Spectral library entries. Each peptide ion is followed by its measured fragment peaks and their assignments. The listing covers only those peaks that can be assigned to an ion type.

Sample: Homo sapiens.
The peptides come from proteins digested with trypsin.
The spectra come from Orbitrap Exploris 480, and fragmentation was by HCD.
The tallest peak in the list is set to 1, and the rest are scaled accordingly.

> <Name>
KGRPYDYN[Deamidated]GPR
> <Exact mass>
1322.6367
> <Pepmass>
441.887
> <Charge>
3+
m/z|rel_int|ion
136.076|0.33|imm. Y
175.119|0.06|y(1)
214.129|0.03|int. GR
222.615|0.04|y(4)²⁺
255.145|0.02|y(2)-NH3
272.171|0.06|y(2)
301.676|0.02|b(5)²⁺
304.147|0.03|y(5)²⁺
312.169|0.04|y(3)-NH3
325.198|0.05|b(3)-NH3
329.193|0.61|y(3)
350.674|0.37|b(6)-NH3²⁺
359.190|0.07|b(6)²⁺
426.212|0.03|y(4)-H2O
427.198|0.04|y(4)-NH3
432.209|0.03|b(7)-NH3²⁺
436.211|1.00|parent-NH3³⁺
444.220|0.45|y(4)
474.245|0.03|int. GRPY
489.721|0.13|b(8)-NH3²⁺
491.718|0.03|y(8)²⁺
498.234|0.06|b(8)²⁺
585.322|0.03|b(5)-NH3
589.276|0.23|y(10)-H2O²⁺
598.279|0.82|y(10)²⁺
607.284|0.30|y(5)
700.342|0.28|b(6)-NH3
717.377|0.05|b(6)
722.320|0.04|y(6)
867.365|0.20|y(7)-H2O
982.432|0.04|y(8)
ID confidence: very high, 99%